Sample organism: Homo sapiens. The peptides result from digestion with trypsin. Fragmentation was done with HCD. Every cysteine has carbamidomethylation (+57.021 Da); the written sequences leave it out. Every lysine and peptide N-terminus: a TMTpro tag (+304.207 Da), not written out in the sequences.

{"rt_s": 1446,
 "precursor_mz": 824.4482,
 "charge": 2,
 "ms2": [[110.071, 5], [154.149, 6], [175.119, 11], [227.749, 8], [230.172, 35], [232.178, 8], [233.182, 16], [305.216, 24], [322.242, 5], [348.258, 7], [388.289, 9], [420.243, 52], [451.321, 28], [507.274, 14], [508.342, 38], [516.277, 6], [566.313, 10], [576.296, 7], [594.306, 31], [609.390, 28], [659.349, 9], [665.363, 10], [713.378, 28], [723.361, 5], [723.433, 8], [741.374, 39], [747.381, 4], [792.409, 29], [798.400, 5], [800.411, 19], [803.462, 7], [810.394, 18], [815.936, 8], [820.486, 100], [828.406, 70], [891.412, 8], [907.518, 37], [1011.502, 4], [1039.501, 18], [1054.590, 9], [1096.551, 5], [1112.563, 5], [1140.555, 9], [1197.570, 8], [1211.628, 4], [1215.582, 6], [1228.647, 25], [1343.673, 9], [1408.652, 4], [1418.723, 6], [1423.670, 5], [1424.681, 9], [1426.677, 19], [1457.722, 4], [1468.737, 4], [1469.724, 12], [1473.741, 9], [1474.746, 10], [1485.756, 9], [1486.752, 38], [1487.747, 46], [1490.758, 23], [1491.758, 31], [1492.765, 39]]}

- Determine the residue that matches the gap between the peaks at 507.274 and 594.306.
  The separation is 87.032, consistent with serine (S) at residue mass 87.032.

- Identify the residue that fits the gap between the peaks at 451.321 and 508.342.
  Gap: 57.021 | Match: glycine (G) | Residue mass: 57.021

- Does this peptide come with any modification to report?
  Modifications to report: none.

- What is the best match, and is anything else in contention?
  {"DSSFSPNTGK": "very strong"}

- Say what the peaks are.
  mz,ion
305.216,intact tag
420.243,b1
451.321,y1
507.274,b2
508.342,y2
566.313,a3
576.296,b3-18
594.306,b3
609.390,y3
713.378,a4
723.361,b4-18
723.433,y4
741.374,b4
800.411,a5
803.462,y5-17
810.394,b5-18
815.936,prec-17^2
820.486,y5
828.406,b5
907.518,y6
1011.502,a7
1039.501,b7
1054.590,y7
1112.563,a8
1140.555,b8
1197.570,b9
1211.628,y9-17
1228.647,y9

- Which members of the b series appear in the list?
  b1, b2, b3, b4, b5, b7, b8 and b9.

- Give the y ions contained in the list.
  y1, y2, y3, y4, y5, y6, y7 and y9.

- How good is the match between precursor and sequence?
  Computed m/z 824.4453, giving +3.5 ppm error.